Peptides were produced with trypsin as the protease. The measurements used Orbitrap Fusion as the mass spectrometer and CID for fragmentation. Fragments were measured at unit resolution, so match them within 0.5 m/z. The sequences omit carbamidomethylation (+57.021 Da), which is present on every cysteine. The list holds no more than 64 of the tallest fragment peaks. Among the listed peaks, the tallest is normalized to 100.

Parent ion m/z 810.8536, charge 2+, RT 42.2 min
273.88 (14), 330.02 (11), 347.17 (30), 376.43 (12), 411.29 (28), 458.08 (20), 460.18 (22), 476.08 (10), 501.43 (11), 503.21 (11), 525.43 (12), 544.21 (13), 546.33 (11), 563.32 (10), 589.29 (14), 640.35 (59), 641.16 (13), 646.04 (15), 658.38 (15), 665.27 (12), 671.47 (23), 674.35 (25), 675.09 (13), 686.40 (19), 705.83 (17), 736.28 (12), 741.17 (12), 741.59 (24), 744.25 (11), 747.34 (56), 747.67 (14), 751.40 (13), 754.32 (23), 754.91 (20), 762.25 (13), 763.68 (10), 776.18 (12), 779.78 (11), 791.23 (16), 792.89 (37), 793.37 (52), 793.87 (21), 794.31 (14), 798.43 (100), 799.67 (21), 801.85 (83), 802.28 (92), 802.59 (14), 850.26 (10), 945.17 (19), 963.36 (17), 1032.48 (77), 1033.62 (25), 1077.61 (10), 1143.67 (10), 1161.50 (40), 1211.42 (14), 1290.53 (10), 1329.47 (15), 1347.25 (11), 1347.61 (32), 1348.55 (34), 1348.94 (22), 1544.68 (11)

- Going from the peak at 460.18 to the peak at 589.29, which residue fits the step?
  Subtraction gives 129.11, which matches the residue mass of glutamate (E) (129.04).

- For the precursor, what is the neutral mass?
  That works out to 1619.693 Da: (m/z − 1.00728) × 2.

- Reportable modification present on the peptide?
  No reportable modification.

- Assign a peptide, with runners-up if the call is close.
  ICGEESFGTGGDHVR 99%

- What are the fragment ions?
  411.29: y3 | 460.18: b4 | 589.29: b5 | 640.35: y6 | 641.16: y6 13C | 646.04: y12^2 | 674.35: y13^2 or b13^2 | 754.32: y14^2 | 798.43: y8 | 802.28: precursor-H2O^2 | 963.36: b9-H2O | 1032.48: y10 | 1033.62: y10 13C | 1161.50: y11 | 1290.53: y12 | 1347.61: y13 | 1348.55: y13 13C

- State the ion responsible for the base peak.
  The annotation at m/z 798.43 is y8, which stands for the last 8 residues (GTGGDHVR), charge 1+.

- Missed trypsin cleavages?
  None.